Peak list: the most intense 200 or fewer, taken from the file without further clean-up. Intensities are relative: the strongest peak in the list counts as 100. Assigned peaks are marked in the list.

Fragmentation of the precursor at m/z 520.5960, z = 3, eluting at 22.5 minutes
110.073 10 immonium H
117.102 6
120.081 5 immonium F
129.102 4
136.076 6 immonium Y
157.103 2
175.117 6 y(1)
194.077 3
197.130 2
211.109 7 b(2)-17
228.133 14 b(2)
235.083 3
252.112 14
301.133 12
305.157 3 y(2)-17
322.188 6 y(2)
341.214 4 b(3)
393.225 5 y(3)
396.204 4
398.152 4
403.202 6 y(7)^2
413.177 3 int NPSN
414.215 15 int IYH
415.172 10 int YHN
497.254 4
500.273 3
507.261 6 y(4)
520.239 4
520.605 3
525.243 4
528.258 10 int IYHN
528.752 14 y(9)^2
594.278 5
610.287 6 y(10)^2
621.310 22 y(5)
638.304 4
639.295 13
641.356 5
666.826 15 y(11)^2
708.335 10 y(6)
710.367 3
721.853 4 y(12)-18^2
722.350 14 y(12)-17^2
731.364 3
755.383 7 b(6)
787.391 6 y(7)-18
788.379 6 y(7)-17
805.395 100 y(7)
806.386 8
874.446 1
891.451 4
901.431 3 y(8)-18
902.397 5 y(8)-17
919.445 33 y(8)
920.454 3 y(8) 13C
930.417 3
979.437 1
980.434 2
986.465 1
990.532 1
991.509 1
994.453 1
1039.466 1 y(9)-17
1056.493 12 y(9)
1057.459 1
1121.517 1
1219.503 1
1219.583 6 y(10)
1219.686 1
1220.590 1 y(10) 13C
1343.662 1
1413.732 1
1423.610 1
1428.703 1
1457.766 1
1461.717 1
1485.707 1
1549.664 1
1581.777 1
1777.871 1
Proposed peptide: VQIYHNPSNNAFR (99%)
Elemental formula: C69H102N22O20; Mass error: +1.3 ppm; Bonds covered: 11 of 12; Order taken from the database: V1-Q2

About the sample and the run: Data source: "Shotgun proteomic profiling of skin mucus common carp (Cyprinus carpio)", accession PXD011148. Derived from Cyprinus carpio. Sample details: material: skin mucus; treatment: Ichthyophthirius multifiliis exposure by cohabitation; time: 9 days post-exposure; group: exposed 9 days. Cleaved with trypsin. MS instrument: TripleTOF 5600.